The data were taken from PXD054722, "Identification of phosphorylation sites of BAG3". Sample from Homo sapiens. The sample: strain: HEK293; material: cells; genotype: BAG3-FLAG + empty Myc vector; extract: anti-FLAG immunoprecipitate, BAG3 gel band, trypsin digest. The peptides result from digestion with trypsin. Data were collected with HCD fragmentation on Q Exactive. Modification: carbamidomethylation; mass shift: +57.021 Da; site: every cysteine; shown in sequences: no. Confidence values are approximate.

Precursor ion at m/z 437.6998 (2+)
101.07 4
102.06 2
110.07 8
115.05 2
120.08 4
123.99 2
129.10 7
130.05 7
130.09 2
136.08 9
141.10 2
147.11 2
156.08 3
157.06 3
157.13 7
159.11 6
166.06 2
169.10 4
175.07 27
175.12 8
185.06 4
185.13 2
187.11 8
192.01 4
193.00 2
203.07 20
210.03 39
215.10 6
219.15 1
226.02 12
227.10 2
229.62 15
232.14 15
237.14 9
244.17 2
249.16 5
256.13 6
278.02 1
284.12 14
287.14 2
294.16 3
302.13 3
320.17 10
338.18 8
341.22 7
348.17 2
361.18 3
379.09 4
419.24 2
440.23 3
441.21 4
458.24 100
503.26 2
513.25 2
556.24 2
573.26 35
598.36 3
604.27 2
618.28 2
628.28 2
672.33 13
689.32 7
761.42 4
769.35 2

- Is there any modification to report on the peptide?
  The answer is no.

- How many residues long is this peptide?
  8 residues in total.

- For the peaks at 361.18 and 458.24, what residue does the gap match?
  With a residue mass of 97.05, proline (P) matches the gap of 97.06.

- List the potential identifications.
  DSVDPEGR
Certainty: almost certain, 99%

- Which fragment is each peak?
  y1 = 175.12; y2 = 232.14; y3 = 361.18; y4 = 458.24; y4^2 = 229.62; y5 = 573.26; y5^2 = 287.14; y6 = 672.33; b2 = 203.07; b3 = 302.13; y4-18 = 440.23; y4-17 = 441.21; y5-17 = 556.24; b2-18 = 185.06; b3-18 = 284.12; a2 = 175.07; SV-28 internal = 159.11; SV-18 internal = 169.10; SV internal = 187.11; VD internal = 215.10; PE internal = 227.10; imm(E) = 102.06

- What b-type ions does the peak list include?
  b2 and b3.

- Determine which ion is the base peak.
  At m/z 458.24: y4, corresponding to the last 4 residues (PEGR), charge 1+.

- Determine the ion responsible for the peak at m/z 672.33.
  Identity of m/z 672.33: y6 - the last 6 residues (VDPEGR), charge 1+.

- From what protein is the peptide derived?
  BAG family molecular chaperone regulator 3 (BAG3, O95817), residues 466 to 473.